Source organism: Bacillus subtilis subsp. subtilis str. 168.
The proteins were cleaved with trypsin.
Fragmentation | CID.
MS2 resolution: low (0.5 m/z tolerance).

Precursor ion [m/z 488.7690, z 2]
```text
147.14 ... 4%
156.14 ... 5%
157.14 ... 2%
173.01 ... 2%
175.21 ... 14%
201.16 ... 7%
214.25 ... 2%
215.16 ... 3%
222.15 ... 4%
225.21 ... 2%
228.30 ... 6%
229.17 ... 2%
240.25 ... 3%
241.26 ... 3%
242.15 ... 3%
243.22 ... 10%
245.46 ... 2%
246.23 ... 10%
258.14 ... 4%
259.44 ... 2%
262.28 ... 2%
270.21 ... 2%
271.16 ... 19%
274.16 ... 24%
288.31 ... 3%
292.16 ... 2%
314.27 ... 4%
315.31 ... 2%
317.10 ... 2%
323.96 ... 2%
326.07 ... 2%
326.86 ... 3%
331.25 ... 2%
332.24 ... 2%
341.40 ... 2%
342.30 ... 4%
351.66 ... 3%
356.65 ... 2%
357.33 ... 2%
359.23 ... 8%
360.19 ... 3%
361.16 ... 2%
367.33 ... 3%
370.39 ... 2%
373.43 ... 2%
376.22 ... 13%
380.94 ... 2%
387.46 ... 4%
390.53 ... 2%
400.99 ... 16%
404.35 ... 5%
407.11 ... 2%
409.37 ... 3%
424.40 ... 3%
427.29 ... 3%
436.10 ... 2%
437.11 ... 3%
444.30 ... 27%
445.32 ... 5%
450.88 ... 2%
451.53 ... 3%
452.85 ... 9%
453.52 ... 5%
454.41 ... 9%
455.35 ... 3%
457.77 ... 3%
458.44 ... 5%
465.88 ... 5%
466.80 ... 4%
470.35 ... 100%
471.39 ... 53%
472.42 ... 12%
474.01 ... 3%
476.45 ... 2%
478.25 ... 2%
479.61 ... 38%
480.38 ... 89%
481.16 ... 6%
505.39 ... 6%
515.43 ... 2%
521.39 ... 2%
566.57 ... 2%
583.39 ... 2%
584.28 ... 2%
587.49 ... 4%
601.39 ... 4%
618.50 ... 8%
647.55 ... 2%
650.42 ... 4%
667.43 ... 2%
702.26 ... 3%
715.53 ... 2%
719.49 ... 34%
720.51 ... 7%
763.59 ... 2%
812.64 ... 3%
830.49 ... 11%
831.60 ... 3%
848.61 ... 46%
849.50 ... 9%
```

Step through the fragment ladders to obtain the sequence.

Neutral mass 975.523 Da (precursor m/z 488.7690, 2+).

Reading the y ions from the C-terminus, with water plus a proton (19.018) as the start:
y1 147.14: +128.12 = K/Q
y? 376.22: +229.08 = a gap that may be D + N, or K/Q + T (this step gives no order)
y? 505.39: +129.17 = E
y? 618.50: +113.11 = L/I
y? 719.49: +100.99 = T
y? 848.61: +129.12 = E
The last y ion falls 127.92 short of MH+, which corresponds to K/Q

b series, N-terminal end first, starting from the mass of a proton (1.007):
b? 359.23: +358.22 = a gap (residues unknown)
b? 472.42: +113.19 = L/I
b? 830.49: +358.07 = a gap (residues unknown)
From the last b ion up to MH+ less water: 128.03 = K/Q

Partial sequence: (K/Q)ETLE[gap 229.08](K/Q). L stands for leucine or isoleucine, which have the same mass.

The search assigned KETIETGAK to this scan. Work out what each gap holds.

The gap of 229.08 is TGA, calculated 229.106.
The whole peptide comes to 975.524 Da, against 975.523 measured.

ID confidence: near certain, 99%
Annotation:
y8 848.61
precursor-18(2+) 479.61
y7 719.49
y4 376.22
b4 472.42
b8 830.49
y8 isotope 849.50
b4-18 454.41
b3 359.23
y6 618.50
y7 isotope 720.51
y5 505.39
b3-17 342.30
y1 147.14
b2-17 241.26
b2-18 240.25
b3 isotope 360.19
b5-18 583.39
a3 331.25